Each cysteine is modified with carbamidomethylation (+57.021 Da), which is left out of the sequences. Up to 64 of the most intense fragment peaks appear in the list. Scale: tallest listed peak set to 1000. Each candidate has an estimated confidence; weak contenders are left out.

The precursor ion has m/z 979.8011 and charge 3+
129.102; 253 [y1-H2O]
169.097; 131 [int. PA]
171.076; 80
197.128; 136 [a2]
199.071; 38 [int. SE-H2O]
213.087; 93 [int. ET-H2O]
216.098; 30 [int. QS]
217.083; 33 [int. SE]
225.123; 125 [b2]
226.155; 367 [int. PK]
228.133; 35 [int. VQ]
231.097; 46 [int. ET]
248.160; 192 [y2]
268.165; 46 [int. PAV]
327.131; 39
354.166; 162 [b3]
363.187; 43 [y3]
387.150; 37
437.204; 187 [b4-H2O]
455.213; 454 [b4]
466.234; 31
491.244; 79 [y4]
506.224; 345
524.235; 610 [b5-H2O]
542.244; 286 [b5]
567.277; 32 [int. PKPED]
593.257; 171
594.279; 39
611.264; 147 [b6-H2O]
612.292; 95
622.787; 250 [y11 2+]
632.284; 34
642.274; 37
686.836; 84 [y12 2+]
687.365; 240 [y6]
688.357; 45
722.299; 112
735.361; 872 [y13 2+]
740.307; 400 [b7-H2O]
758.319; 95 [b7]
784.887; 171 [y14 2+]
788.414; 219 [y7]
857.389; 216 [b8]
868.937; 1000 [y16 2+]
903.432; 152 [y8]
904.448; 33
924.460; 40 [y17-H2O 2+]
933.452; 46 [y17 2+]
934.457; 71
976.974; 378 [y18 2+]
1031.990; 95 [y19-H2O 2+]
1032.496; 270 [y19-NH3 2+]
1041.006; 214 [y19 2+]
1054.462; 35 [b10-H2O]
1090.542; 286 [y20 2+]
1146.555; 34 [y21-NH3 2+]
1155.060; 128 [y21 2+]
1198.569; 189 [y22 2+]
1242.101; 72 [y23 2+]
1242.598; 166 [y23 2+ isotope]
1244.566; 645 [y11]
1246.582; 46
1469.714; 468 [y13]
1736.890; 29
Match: [-17.0265]-QLETSSEVQSEPAVPKPEDDTPVQDTK (0.99)
Elemental formula: C124H197N31O51 | Share of listed intensity explained: 89% | Protein: CapZ-interacting protein (RCSD1, Q6JBY9) | Neutral mass: 2936.381 Da | Order taken from the database: Q1-L2, P12-A13, P17-D19, P22-V23, T26-K27

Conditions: The biological material was derived from Homo sapiens. The data were collected using HCD fragmentation.